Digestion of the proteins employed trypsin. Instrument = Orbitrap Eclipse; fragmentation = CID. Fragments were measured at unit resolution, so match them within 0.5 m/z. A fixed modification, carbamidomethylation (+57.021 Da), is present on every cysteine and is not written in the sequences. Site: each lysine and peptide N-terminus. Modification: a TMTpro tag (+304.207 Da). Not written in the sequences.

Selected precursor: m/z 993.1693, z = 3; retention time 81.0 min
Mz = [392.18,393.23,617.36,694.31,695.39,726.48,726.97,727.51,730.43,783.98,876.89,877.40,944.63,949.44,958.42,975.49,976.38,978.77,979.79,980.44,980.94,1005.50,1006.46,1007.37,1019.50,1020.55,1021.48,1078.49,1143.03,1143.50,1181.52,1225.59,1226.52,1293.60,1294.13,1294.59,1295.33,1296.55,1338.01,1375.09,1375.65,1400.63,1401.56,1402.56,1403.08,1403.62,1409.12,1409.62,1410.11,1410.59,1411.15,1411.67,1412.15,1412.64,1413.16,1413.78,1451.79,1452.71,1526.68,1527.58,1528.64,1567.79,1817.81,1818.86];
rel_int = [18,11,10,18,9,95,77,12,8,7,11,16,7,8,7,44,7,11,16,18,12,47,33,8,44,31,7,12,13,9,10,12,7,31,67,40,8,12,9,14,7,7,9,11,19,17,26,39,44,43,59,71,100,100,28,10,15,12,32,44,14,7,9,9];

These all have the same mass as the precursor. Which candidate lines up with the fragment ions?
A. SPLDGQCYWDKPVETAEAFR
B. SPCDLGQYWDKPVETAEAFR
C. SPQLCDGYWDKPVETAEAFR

Option C: SPQLCDGYWDKPVETAEAFR.

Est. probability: 99%
Identified fragments: 393.23 [y3] | 694.31 [y6] | 1019.50 [y9] | 1451.79 [y10] | 726.48 [y10++] | 783.98 [y11++] | 877.40 [y12++] | 958.42 [y13++] | 1181.52 [y17++] | 1294.13 [y19++] | 392.18 [b1] | 617.36 [b3] | 730.43 [b4] | 1005.50 [b6] | 1225.59 [b8] | 1411.67 [b9] | 1526.68 [b10] | 980.44 [b11++] | 1078.49 [b13++] | 1143.03 [b14++] | 1402.56 [b19++] | 949.44 [y13-H2O++] | 695.39 [y6 iso1] | 1006.46 [b6 iso1] | 1020.55 [y9 iso1] | 1226.52 [b8 iso1] | 1452.71 [y10 iso1]